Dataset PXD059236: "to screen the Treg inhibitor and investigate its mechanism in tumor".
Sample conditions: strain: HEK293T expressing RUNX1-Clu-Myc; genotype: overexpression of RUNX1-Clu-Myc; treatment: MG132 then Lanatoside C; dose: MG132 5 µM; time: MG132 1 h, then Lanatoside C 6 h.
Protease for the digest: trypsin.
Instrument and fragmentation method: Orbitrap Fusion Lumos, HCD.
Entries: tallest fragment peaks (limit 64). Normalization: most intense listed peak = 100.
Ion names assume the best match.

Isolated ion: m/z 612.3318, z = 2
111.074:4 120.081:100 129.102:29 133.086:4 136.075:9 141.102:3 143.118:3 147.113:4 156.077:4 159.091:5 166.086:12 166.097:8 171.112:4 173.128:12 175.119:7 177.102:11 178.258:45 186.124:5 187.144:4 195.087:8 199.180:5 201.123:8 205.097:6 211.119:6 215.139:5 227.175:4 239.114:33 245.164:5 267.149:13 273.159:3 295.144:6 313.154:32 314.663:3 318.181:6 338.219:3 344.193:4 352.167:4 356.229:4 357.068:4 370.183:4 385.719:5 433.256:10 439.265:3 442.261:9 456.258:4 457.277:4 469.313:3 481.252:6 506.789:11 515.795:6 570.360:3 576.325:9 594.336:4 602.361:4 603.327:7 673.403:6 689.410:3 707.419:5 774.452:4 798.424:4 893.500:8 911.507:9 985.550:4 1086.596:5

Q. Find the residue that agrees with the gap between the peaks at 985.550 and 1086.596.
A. Subtraction gives 101.046, which matches the residue mass of threonine (T) (101.048).

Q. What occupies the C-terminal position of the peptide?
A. Phenylalanine (F).

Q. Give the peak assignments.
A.
  120.081 Imm-F
  143.118 int LG-CO
  166.086 y1
  171.112 int LG
  177.102 int GF-CO
  186.124 int GK
  199.180 int IL-CO
  205.097 int GF
  211.119 a2
  227.175 int IL
  239.114 b2
  295.144 y2-H2O
  313.154 y2
  318.181 int LGF
  344.193 int TGGK
  352.167 int GFF
  356.229 int GGKI
  456.258 b9++
  481.252 b5
  576.325 b6-H2O
  594.336 b6
  603.327 precursor-H2O++
  689.410 b7-H2O
  707.419 b7
  893.500 b9-H2O
  911.507 b9
  985.550 y9
  1086.596 y10

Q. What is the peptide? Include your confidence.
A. HTGGKILGFFF
Confidence: 0.99

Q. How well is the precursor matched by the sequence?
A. The expected m/z is 612.3322, making the error -0.7 ppm.